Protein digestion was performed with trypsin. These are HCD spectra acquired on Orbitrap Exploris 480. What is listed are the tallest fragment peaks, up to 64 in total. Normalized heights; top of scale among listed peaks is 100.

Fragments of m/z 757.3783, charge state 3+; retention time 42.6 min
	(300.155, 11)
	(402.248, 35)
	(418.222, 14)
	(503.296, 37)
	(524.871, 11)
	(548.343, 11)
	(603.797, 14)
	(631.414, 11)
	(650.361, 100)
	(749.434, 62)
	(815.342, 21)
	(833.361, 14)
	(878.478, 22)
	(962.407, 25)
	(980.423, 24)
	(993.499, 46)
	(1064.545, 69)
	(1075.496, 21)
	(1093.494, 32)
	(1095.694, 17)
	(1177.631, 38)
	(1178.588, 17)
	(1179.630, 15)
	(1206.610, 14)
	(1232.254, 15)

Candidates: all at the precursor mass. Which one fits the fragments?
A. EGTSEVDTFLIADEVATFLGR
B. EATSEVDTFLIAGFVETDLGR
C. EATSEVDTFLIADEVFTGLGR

C: EATSEVDTFLIADEVFTGLGR.

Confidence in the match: confident, 99%
Assigned peaks:
650.361 y6
1064.545 y10
749.434 y7
993.499 y9
1177.631 y11
503.296 y5
402.248 y4
1093.494 b10
962.407 b9-H2O
980.423 b9
878.478 y8
815.342 b8-H2O
1075.496 b10-H2O
833.361 b8
1206.610 b11
300.155 int IAD